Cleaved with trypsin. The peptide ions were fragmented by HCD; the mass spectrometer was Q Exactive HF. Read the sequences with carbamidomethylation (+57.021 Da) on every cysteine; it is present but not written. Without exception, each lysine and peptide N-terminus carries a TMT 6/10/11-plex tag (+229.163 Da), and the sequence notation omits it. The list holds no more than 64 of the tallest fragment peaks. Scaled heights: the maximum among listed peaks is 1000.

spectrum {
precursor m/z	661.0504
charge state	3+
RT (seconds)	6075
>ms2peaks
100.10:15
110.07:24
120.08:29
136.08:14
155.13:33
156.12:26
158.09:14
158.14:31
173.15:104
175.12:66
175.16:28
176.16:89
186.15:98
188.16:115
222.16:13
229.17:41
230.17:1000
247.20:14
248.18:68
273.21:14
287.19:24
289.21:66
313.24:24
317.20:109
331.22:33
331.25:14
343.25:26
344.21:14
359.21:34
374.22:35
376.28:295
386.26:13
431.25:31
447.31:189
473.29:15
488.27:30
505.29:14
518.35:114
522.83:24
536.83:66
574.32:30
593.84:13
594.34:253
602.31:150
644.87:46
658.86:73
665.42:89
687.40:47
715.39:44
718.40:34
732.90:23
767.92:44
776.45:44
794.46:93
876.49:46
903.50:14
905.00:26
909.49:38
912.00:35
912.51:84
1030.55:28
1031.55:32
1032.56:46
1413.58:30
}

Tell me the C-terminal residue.
Residue: lysine (K).

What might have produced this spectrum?
SGGGNIKDEFAAK
Conf.: 99%

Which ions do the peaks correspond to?
  120.08 imm F
  230.17 intact tag
  289.21 a(1)
  317.20 b(1)
  374.22 b(2)
  376.28 y(1)
  431.25 b(3)
  447.31 y(2)
  473.29 internal KD
  488.27 b(4)
  518.35 y(3)
  536.83 b(7)^2+
  574.32 a(5)
  594.34 b(8)^2+
  602.31 b(5)
  658.86 b(9)^2+
  665.42 y(4)
  687.40 a(6)
  715.39 b(6)
  767.92 b(11)^2+
  776.45 y(5)-18
  794.46 y(5)
  909.49 y(6)

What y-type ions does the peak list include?
y1, y2, y3, y4, y5 and y6.

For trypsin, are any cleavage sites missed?
The missed-cleavage count is 1, with no cut after K7.